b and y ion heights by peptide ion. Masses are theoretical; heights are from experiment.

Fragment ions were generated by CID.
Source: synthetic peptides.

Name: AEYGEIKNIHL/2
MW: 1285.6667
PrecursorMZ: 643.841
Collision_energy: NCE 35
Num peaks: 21
201.087 3 b_2
269.161 15 y_2
364.150 3 b_3
369.237 1 y_6^2
382.245 2 y_3
421.172 2 b_4
462.269 9 y_8^2
496.288 13 y_4
543.801 100 y_9^2
550.214 7 b_5
578.293 83 b_10^2
608.322 5 y_10^2
624.383 20 y_5
663.298 6 b_6
737.467 19 y_6
791.393 2 b_7
866.509 5 y_7
905.436 5 b_8
923.531 16 y_8
1018.520 35 b_9
1086.594 9 y_9

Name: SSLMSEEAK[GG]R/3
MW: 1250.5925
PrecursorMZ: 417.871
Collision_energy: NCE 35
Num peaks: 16
175.119 15 y_1
244.651 4 y_3^2
288.155 5 b_3
309.172 3 y_4^2
373.693 10 y_5^2
417.257 1 y_2
482.729 50 y_7^2
488.294 9 y_3
506.228 4 b_5
539.248 4 b_9^2
539.271 100 y_8^2
582.788 8 y_9^2
617.337 8 y_4
746.379 2 y_5
764.313 1 b_7
833.411 3 y_6

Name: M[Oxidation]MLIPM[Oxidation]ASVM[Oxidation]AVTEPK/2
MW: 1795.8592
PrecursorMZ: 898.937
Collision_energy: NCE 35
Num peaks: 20
279.083 5 b_2
392.167 23 b_3
474.256 2 y_4
505.251 16 b_4
646.815 9 y_12^2
703.357 2 y_13^2
759.899 2 y_14^2
791.397 3 y_7
820.377 2 b_7
825.419 2 y_15^2
890.465 3 y_8
977.497 3 y_9
1006.477 1 b_9
1048.534 2 y_10
1292.622 100 y_12
1323.618 2 b_12
1405.707 7 y_13
1424.666 1 b_13
1518.791 1 y_14
1553.708 4 b_14

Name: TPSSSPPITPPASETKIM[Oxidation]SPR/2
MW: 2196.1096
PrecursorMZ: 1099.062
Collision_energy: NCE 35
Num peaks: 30
460.204 2 b_5
506.239 3 y_4
619.323 3 y_5
665.345 6 y_12^2
715.869 1 y_13^2
747.418 2 y_6
767.393 5 b_8
820.937 2 y_15^2
848.466 5 y_7
868.441 19 b_9
869.464 100 y_16^2
912.980 7 y_17^2
956.496 5 y_18^2
965.494 1 b_10
977.508 2 y_8
1000.012 15 y_19^2
1048.538 2 y_20^2
1064.541 3 y_9
1135.578 3 y_10
1232.630 5 y_11
1329.683 87 y_12
1349.658 2 b_14
1430.731 18 y_13
1450.706 1 b_15
1543.815 1 y_14
1578.801 1 b_16
1640.868 8 y_15
1691.885 2 b_17
1737.920 9 y_16
1838.920 1 b_18

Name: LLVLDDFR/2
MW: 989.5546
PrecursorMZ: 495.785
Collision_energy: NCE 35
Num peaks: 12
227.175 41 b_2
322.187 14 y_2
326.244 21 b_3
382.701 14 y_6^2
437.214 4 y_3
439.328 11 b_4
552.241 26 y_4
554.355 4 b_5
665.325 52 y_5
669.382 9 b_6
764.394 100 y_6
877.478 3 y_7

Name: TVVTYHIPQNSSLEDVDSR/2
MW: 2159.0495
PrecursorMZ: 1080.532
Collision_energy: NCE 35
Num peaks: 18
476.246 4 y_4
591.273 2 y_5
673.813 5 y_12^2
701.362 15 b_6
798.884 3 y_14^2
814.446 38 b_7
920.432 2 y_8
930.940 2 y_16^2
980.474 3 y_17^2
1007.464 2 y_9
1039.557 2 b_9
1121.507 2 y_10
1346.618 100 y_12
1459.702 12 y_13
1569.791 2 b_14
1596.761 9 y_14
1684.818 5 b_15
1898.913 7 b_17

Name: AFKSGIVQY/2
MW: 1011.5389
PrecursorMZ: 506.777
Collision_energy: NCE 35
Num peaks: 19
182.081 42 y_1
219.113 23 b_2
310.140 40 y_2
347.208 24 b_3
352.211 5 b_7^2
397.724 2 y_7^2
409.208 43 y_3
416.240 64 b_8^2
434.240 5 b_4
471.258 8 y_8^2
491.261 5 b_5
522.292 3 y_4
579.314 3 y_5
604.345 62 b_6
666.346 68 y_6
703.414 88 b_7
794.441 73 y_7
831.472 100 b_8
941.509 1 y_8